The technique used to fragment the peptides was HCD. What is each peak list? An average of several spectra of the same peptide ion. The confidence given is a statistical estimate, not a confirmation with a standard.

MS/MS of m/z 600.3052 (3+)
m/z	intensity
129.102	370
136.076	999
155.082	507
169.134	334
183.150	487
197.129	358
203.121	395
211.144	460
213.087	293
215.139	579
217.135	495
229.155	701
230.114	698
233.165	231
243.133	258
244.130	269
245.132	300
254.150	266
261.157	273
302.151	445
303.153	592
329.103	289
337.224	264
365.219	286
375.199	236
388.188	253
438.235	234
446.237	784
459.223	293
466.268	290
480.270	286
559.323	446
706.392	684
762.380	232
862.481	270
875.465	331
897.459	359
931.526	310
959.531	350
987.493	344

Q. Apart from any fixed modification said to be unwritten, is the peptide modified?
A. Nope.

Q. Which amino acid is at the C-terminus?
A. Residue: lysine (K).

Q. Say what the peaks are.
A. 261.16 is y2 +NK | 375.20 is y3 +N | 446.24 is y4 +A | 559.32 is y5 +I | 706.39 is y6 +F | 862.48 is y8 +GV | 959.53 is y9 +P | 480.27 is y9²⁺ | 243.13 is b2 +EL | 129.10 is y1-H2O | 244.13 is y2-NH3 | 388.19 is b3-H2O | 459.22 is b4-H2O | 215.14 is a2 | 254.15 is int(PGV) | 302.15 is int(FPG) | 136.08 is imm. Y

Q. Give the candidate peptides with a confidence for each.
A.
  ELYAESFPGVFIANNK - secure, 99%

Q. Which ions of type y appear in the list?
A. y2, y3, y4, y5, y6, y8 and y9.

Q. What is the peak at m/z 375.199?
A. m/z 375.199 is y3: the last 3 residues (NNK), charge 1+.

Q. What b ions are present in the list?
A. b2.